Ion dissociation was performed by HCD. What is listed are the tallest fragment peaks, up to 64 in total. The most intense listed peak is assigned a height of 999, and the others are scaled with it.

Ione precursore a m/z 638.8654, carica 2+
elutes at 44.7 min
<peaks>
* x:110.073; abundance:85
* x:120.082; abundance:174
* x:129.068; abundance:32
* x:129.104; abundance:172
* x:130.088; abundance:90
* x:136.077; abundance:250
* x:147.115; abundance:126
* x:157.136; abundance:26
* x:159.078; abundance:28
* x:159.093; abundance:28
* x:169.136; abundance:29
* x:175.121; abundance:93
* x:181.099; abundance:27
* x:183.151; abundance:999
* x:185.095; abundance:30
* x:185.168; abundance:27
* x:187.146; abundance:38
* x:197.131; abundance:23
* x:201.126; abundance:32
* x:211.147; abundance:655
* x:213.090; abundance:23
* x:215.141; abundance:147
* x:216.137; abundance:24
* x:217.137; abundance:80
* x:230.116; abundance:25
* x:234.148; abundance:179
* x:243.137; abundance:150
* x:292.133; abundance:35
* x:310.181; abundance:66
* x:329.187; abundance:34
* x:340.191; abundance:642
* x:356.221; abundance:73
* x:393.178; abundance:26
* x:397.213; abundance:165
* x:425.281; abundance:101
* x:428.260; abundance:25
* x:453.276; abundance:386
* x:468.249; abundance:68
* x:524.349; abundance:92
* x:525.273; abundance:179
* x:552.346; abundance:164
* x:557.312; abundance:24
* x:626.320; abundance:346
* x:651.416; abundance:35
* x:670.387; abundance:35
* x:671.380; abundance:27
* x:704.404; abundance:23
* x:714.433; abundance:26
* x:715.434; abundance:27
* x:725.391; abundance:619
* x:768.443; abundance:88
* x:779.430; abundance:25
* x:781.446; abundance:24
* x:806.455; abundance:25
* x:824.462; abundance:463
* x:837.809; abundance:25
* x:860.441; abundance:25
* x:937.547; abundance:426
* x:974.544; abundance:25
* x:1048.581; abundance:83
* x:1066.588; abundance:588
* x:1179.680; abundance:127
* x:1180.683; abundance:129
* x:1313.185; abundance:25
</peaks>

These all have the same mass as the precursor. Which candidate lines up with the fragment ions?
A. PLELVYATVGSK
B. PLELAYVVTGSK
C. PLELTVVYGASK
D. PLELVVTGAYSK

Result: D, PLELVVTGAYSK. In terms of matched b and y ions, the counts are 11 for A, 9 for B, 10 for C and 16 for D.

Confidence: almost certain, 99%
Fragment annotation: 129.07 is int. GA, 129.10 is y1-H2O, 130.09 is y1-NH3, 136.08 is imm(Y), 147.12 is y1, 159.08 is int. TG, 183.15 is a2, 201.13 is int. VT, 211.15 is b2, 215.14 is int. LE-CO, 216.14 is y2-H2O, 230.12 is int. TGA, 234.15 is y2, 243.14 is int. LE, 292.13 is int. GAY, 329.19 is int. VTGA, 340.19 is b3, 356.22 is int. LEL, 397.21 is y3, 425.28 is a4, 453.28 is b4, 468.25 is y4, 524.35 is a5, 525.27 is y5, 552.35 is b5, 626.32 is y6, 651.42 is b6, 725.39 is y7, 806.46 is y8-H2O, 824.46 is y8, 937.55 is y9, 1048.58 is y10-H2O, 1066.59 is y10, 1179.68 is y11, 1180.68 is y11 M+1